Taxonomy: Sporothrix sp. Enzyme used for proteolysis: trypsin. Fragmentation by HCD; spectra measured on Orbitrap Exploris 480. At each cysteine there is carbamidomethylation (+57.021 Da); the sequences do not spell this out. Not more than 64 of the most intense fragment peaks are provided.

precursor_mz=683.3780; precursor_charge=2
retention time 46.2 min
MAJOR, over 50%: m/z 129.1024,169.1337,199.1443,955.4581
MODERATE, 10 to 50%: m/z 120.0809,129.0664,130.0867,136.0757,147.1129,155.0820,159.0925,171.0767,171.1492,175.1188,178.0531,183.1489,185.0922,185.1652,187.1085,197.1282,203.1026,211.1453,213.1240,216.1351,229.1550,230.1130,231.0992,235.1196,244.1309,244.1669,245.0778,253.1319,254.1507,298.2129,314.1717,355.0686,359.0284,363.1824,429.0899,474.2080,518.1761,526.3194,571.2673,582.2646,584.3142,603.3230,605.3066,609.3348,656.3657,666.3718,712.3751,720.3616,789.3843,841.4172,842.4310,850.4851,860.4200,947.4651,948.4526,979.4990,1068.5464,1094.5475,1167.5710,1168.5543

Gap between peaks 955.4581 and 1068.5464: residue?
For a gap of 113.0883, the match is leucine or isoleucine (L/I), with residue mass 113.0841.

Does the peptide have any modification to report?
No, none.

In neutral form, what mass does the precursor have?
1364.741 Da, the result of (m/z minus 1.00728) times 2.

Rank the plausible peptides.
VVVINEADHLTR
Assignment confidence: secure, 99%
Other contenders: none found

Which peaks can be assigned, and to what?
y1 (175.1188), y6 (712.3751), y7 (841.4172), y8 (955.4581), y9 (1068.5464), y10^2 (584.3142), b2 (199.1443), b3 (298.2129), a2 (171.1492)

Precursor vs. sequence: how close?
The m/z should be 683.3779 in theory, so the error is +0.2 ppm.